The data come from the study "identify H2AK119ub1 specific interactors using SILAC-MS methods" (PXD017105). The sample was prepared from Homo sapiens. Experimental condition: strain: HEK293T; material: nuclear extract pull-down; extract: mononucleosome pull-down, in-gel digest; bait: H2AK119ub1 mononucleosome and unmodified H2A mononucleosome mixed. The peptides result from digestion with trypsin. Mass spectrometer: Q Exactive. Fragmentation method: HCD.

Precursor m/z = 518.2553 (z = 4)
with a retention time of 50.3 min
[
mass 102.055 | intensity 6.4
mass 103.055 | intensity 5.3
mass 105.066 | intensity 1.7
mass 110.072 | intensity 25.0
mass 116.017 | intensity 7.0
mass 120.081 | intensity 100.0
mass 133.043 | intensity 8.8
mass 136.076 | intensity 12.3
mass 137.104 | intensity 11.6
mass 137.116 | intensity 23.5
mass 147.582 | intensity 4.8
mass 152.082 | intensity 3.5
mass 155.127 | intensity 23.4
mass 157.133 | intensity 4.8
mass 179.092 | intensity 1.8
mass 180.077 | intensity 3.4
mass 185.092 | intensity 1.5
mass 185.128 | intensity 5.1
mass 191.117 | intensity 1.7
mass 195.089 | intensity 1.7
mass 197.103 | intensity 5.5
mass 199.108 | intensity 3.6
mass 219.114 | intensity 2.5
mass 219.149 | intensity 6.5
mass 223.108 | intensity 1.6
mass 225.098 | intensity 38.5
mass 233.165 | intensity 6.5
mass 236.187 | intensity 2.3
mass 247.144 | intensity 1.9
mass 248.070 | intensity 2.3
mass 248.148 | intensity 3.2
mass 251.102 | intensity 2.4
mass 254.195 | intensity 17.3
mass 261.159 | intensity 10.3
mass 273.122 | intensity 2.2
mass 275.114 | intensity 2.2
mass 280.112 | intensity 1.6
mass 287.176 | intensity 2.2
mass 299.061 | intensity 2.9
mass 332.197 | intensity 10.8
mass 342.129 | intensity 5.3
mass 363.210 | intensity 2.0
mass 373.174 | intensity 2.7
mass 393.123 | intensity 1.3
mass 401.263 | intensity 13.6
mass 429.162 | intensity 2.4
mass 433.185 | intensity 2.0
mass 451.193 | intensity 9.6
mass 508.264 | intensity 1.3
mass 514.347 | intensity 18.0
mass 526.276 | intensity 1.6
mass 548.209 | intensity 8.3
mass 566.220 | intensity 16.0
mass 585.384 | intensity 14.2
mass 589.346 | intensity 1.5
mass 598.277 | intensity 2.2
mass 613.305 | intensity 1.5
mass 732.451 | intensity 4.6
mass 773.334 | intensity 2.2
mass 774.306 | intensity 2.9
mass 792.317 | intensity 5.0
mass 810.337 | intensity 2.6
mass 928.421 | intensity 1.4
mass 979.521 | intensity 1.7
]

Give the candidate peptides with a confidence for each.
HSPEDPEK(+8.01)YSC(+57.02)FALFVK(+8.01)
Chance of being right: 99%

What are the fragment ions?
102.06 E immonium; 110.07 H immonium; 120.08 F immonium; 133.04 C(cam) immonium; 136.08 Y immonium; 137.12 y1-18; 155.13 y1; 157.13 int(AL-28); 185.09 int(SP); 185.13 int(AL); 191.12 int(FA-28); 197.10 a2; 219.11 int(FA); 219.15 int(FV-28); 223.11 int(YS-28); 225.10 b2; 233.17 int(LF-28); 236.19 y2-18; 247.14 int(FV); 248.07 int(SC(+57.02)); 251.10 int(YS); 254.20 y2; 261.16 int(LF); 332.20 int(FAL); 342.13 int(PED); 363.21 int(PEK(+8.01)); 401.26 y3; 429.16 int(SPED); 433.19 b4-18; 451.19 b4; 514.35 y4; 526.28 int(PEK(+8.01)Y); 548.21 b5-18; 566.22 b5; 585.38 y5; 613.31 int(PEK(+8.01)YS); 732.45 y6; 773.33 int(PEK(+8.01)YSC(+57.02)); 774.31 b7-18; 792.32 b7; 928.42 b8; 979.52 y8

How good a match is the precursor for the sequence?
Calculated m/z: 518.2548; error: +1.1 ppm.

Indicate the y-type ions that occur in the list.
y1, y2, y3, y4, y5, y6 and y8.

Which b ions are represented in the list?
b2, b4, b5, b7 and b8.

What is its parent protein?
DNA-dependent protein kinase catalytic subunit (PRKDC, P78527), residues 693 to 709.